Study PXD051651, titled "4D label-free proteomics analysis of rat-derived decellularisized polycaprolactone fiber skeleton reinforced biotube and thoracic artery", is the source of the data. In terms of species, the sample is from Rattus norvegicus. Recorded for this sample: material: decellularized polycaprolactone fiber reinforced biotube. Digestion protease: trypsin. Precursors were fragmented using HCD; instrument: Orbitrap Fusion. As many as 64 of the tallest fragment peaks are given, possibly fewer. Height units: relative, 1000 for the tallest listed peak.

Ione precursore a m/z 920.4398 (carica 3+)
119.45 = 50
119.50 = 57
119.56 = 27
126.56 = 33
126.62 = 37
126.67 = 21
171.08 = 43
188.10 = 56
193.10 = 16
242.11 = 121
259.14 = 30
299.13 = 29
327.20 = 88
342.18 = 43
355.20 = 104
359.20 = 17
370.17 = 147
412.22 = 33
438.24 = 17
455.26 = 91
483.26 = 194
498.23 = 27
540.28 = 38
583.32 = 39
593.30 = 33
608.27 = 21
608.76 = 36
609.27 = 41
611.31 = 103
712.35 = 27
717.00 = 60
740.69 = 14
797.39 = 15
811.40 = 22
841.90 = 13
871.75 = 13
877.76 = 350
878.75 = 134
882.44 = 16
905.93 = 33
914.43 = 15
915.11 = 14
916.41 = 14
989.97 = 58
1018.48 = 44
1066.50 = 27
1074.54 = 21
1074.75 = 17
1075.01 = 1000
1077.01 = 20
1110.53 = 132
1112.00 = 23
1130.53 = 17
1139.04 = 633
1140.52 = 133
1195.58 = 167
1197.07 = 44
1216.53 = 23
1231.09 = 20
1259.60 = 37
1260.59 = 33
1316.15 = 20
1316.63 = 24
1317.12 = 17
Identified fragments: 171.08 internal P[+15.9949]G | 242.11 b3 | 299.13 b4 | 342.18 a5 | 355.20 internal P[+15.9949]GAI | 370.17 b5 | 412.22 internal P[+15.9949]GAIG | 455.26 a6 | 483.26 b6 | 540.28 b7 | 583.32 a8 | 593.30 b8-H2O | 611.31 b8 | 712.35 y16++ | 811.40 y9 | 841.90 y19++ | 877.76 y31+++ | 882.44 y10 | 905.93 y21++ | 914.43 precursor-H2O+++ | 989.97 y23++ | 1018.48 y24++ | 1066.50 y25-NH3++ | 1075.01 y25++ | 1110.53 y26++ | 1130.53 y27-NH3++ | 1139.04 y27++ | 1195.58 y28++ | 1231.09 y29++ | 1259.60 y30++ | 1316.15 y31++
Sequence: GAP[+15.9949]GAIGAP[+15.9949]GPAGASGDRGEAGAAGP[+15.9949]SGPAGPR - 0.15; else GAP[+15.9949]GAIGAP[+15.9949]GPAGASGDRGEAGAAGPSGP[+15.9949]AGPR - 0.15; else GAP[+15.9949]GAIGAP[+15.9949]GPAGASGDRGEAGAAGPSGPAGP[+15.9949]R - 0.15; else other - 0.55
These differ only in where the modification sits.
Precursor neutral mass: 2758.298 Da